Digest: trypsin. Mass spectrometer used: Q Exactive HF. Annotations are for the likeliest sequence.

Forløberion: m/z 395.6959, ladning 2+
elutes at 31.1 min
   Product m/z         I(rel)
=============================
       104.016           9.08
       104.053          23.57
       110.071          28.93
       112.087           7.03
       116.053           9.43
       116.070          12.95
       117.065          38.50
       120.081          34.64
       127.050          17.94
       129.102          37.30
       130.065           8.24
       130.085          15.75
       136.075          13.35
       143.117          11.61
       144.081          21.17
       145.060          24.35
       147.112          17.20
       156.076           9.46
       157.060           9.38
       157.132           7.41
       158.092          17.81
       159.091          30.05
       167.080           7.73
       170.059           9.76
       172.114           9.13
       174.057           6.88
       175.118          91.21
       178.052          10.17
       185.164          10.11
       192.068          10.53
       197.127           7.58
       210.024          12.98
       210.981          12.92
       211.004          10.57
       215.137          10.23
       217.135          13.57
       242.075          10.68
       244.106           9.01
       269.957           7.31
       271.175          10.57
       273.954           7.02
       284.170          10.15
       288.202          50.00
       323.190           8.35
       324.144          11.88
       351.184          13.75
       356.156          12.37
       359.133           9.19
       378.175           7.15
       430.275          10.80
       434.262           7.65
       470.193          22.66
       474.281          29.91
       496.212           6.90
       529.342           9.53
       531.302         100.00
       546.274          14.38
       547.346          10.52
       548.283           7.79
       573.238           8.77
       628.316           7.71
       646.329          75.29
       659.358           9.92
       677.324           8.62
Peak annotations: 175.118 y1 +R | 288.202 y2 +L | 474.281 y3 +W | 531.302 y4 +G | 646.329 y5 +D | 145.060 b2 +GS | 158.092 y1-17 | 271.175 y2-17 | 628.316 y5-18 | 127.050 b2-18 | 242.075 b3-18 | 117.065 a2 | 244.106 internal GW | 359.133 internal DGW | 112.087 immonium R-17 | 159.091 immonium W
Peptide call: GSDGWLR
Chance of being right: 99%
Molecular formula: C34H51N11O11
Calculated mass: 789.3770 Da
Bond coverage: 5 of 6
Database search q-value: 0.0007
Order taken from the database: G1-S2